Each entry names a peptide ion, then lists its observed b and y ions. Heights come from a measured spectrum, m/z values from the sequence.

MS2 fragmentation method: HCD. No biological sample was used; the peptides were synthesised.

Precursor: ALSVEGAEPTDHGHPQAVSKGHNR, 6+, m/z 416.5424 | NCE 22
185.128 11 b2
242.125 5 y4^2+
272.160 12 b3
349.688 2 y6^2+
365.200 42 y10^3+
371.229 7 b4
410.887 6 y11^3+
429.894 4 y12^3+
434.741 7 y8^2+
475.580 4 y13^3+
483.242 5 y4
500.236 7 b15^3+
513.922 10 y14^3+
547.297 16 y10^2+
547.605 11 y15^3+
557.293 3 b6
579.956 100 y16^3+
622.970 5 y17^3+

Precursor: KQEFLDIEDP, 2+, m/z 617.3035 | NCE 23
116.071 100 y1
231.098 76 y2
257.161 1 b2
360.140 7 y3
381.195 2 b6^2+
386.203 5 b3
437.737 4 b7^2+
502.258 5 b8^2+
533.272 5 b4
559.772 12 b9^2+
588.251 3 y5
646.356 20 b5
761.383 22 b6
874.467 26 b7
1003.509 43 b8
1118.536 81 b9

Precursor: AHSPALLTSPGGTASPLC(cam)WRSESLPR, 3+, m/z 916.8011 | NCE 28
175.119 3 y1
209.103 80 b2
296.135 64 b3
464.225 7 b5
472.288 6 y4
577.309 5 b6
688.362 2 y6
690.393 8 b7
779.893 3 y13^2+
791.441 3 b8
830.417 3 y14^2+
887.439 5 y16^2+
935.965 43 y17^2+
979.481 25 y18^2+
1030.005 44 y19^2+
1031.020 31 b20^2+
1086.547 34 y20^2+
1143.089 10 y21^2+
1178.608 7 y22^2+
1227.134 100 y23^2+
1261.654 7 b14
1270.650 53 y24^2+

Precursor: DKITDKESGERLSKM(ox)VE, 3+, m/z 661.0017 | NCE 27
148.060 59 y1
244.129 89 b2
247.129 24 y2
357.213 62 b3
394.164 9 y3
458.261 17 b4
552.264 35 b10^2+
573.288 46 b5
576.290 14 y10^2+
609.291 10 y5
704.859 36 y12^2+
762.372 31 y13^2+
794.420 70 b14^2+
812.896 100 y14^2+
830.425 14 b7
869.438 81 y15^2+
917.457 10 b8
1103.521 34 b10

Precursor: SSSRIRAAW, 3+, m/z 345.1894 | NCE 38
175.071 59 b2
205.097 100 y1
276.134 20 y2
344.198 97 b6^2+
379.717 10 b7^2+
418.204 15 b4
430.248 27 y7^2+
473.764 79 y8^2+
503.272 28 y4
616.357 70 y5

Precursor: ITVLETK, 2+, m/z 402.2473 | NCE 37
147.113 28 y1
215.139 25 b2
248.160 100 y2
314.207 17 b3
377.203 23 y3
490.287 42 y4
589.356 21 y5
690.403 27 y6

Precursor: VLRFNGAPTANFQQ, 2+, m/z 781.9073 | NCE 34
147.076 37 y1
213.160 3 b2
275.135 12 y2
369.261 13 b3
422.203 5 y3
428.245 3 b8^2+
478.769 3 b9^2+
514.288 3 b10^2+
516.329 2 b4
571.309 3 b11^2+
630.372 9 b5
644.844 11 b12^2+
687.394 13 b6
758.431 100 b7
805.384 8 y7
855.484 3 b8
956.531 15 b9
1027.568 22 b10
1141.611 49 b11
1288.680 14 b12
1350.655 2 y12
1416.738 8 b13